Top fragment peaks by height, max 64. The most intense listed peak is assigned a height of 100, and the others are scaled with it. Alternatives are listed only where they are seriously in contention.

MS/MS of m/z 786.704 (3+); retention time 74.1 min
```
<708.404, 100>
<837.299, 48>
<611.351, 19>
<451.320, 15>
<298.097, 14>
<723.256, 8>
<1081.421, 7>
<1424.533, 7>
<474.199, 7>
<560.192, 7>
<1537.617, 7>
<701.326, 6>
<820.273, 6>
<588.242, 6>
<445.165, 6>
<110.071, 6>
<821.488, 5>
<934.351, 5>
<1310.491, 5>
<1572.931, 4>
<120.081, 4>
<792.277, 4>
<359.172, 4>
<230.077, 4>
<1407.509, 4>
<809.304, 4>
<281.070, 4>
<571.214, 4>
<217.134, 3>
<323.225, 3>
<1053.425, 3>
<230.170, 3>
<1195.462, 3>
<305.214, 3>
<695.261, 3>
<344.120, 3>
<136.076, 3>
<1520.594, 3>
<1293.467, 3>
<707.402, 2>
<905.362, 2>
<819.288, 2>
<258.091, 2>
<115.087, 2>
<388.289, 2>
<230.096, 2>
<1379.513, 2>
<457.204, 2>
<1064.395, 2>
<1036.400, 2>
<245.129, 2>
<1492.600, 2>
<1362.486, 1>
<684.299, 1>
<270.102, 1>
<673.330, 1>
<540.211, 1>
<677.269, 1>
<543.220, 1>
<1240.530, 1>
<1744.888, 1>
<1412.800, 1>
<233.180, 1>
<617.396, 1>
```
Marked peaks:
- imm. H, 110.07
- imm. F, 120.08
- imm. Y, 136.08
- int PF-28, 217.13
- int ND, 230.08
- int PC[+57.0215]-28, 230.10
- int PF, 245.13
- int PC[+57.0215], 258.09
- a2, 270.10
- b2, 298.10
- whole tag, 305.21
- int NDN, 344.12
- int NPF, 359.17
- b3, 445.17
- y1, 451.32
- int NDNL, 457.20
- int PFND, 474.20
- int FDYN, 540.21
- b4, 560.19
- int PFNDN, 588.24
- y2, 611.35
- a5, 695.26
- int PFNDNL, 701.33
- y3, 708.40
- b5, 723.26
- a6, 809.30
- b6-18, 819.29
- b6-17, 820.27
- y4, 821.49
- b6, 837.30
- b7, 934.35
- a8, 1053.43
- b8-17, 1064.40
- b8, 1081.42
- b9, 1195.46
- b10-17, 1293.47
- b10, 1310.49
- b11-17, 1407.51
- b11, 1424.53
- b12-17, 1520.59
- b12, 1537.62
Proposed sequence: C[+57.0215]HFDYNPFNDNLIPC[+57.0215]K[+304.2071]
Conf.: almost certain, 99%
Molecular formula: C99[13C]7H153N25[15N]2O30S2
Calculated monoisotopic mass: 2357.0894 Da
Matched intensity: 88%
Protein match: Protein associated with LIN7 2, MAGUK p55 family member (Pals2, B5DFE0)
Taxon: Rattus norvegicus
Stretches of unproven order: C1-H2

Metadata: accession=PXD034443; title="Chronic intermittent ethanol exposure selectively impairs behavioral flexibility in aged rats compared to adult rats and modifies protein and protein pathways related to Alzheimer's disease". The sample originates from Rattus norvegicus. Recorded for this sample: material: hippocampus; time: young adult (8 weeks old at start); tmt mix: ethanol gavage and water gavage rats; fraction: 23. Digest: trypsin. Which instrument? Q Exactive HF.